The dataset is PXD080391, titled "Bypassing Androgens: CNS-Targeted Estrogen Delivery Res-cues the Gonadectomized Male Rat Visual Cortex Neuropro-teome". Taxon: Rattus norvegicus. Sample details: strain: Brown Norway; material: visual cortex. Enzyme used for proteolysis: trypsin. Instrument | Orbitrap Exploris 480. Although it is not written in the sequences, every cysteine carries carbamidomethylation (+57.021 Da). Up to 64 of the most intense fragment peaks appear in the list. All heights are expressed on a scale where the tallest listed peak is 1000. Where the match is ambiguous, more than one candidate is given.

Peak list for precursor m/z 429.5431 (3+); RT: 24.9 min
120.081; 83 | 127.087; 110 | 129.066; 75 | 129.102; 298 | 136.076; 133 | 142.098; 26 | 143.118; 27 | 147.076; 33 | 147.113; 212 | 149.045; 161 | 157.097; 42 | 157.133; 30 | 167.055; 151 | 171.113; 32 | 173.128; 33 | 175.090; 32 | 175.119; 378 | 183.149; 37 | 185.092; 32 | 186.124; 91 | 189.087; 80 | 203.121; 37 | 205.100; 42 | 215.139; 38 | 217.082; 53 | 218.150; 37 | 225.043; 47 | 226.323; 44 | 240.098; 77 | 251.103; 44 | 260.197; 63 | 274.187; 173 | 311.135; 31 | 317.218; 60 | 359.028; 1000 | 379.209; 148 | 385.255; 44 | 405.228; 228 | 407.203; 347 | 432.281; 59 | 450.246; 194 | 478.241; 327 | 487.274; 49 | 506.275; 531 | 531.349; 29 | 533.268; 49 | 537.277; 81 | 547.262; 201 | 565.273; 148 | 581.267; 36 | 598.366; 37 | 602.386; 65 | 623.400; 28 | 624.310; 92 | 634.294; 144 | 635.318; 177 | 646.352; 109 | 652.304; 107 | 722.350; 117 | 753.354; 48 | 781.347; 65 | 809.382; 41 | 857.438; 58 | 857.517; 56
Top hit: RSYASSETMVR, very high
Monoisotopic mass: 1285.6085 Da | Precursor error: -0.8 ppm | Intensity explained: 52% | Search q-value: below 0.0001 | Protein: Glial fibrillary acidic protein (Gfap, P47819) | Position in protein: 11-21 | Precursor neutral mass: 1285.607 Da
Explained peaks:
  506.275 y4
  175.119 y1
  407.203 b3
  478.241 b4
  405.228 y3
  547.262 b5-H2O
  450.246 a4
  635.318 y5
  274.187 y2
  379.209 a3
  565.273 b5
  634.294 b6-H2O
  136.076 imm Y
  722.350 y6
  652.304 b6
  624.310 a6
  537.277 a5
  189.087 internal SE-CO
  781.347 b7
  217.082 internal SE
  753.354 a7
  251.103 internal SY
  809.382 y7